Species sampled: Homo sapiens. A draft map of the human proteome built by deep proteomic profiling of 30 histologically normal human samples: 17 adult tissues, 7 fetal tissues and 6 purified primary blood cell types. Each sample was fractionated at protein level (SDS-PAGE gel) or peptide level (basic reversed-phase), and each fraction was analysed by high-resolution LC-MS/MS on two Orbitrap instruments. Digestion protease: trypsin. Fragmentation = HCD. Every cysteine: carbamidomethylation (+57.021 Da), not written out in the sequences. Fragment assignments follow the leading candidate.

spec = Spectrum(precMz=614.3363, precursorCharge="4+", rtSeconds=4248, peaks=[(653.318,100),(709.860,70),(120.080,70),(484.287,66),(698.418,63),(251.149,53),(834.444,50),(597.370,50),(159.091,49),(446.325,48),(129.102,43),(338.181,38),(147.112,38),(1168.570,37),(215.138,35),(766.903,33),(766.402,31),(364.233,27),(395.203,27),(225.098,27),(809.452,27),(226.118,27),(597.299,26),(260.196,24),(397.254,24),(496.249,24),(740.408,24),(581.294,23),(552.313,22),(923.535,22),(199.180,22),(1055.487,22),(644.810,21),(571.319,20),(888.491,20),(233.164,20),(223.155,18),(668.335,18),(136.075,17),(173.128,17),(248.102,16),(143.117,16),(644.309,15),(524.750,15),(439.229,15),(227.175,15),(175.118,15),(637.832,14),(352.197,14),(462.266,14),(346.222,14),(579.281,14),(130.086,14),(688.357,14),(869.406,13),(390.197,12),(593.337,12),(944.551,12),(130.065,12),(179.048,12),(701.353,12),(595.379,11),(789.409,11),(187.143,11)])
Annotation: y1 +K 147.112, y2 +L 260.196, y3 +H 397.254, y4 +S 484.287, y5 +L 597.370, y6 +T 698.418, y8 +PQ 923.535, y8 2+ 462.266, b3 +(carb)-TLH 395.203, b4 +T 496.249, b5 +T 597.299, b6 +A 668.335, b8 +SN 869.406, b9 +W 1055.487, b10 +L 1168.570, b11 2+ +H 653.318, b12 2+ +L 709.860, b13 2+ +I 766.402, y1-H2O 129.102, y1-NH3 130.086, y7-NH3 809.452, b5-H2O 579.281, b11-H2O 2+ 644.309, b11-NH3 2+ 644.810, b12-NH3 2+ 701.353, TL-CO internal 187.143, LI-CO internal 199.180, TL internal 215.138, LH-CO internal 223.155, SH internal 225.098, PQ internal 226.118, LI internal 227.175, LH internal 251.149, LSH internal 338.181, LHT internal 352.197, LHL internal 364.233, TLSH internal 439.229, Imm-W 159.091, b13 2+ isotope 766.903
Peptide: (carb)-TLHTTASNWLHLIPQTLSHLK
Estimated confidence: very strong, 99%
Modifications: carbamylation on the N-terminus | Error: -0.7 ppm | Explained intensity: 70% | Bonds covered: 16 of 20 | Organism: Homo sapiens | Order taken from the database: T1-H3, S7-N8, P14-Q15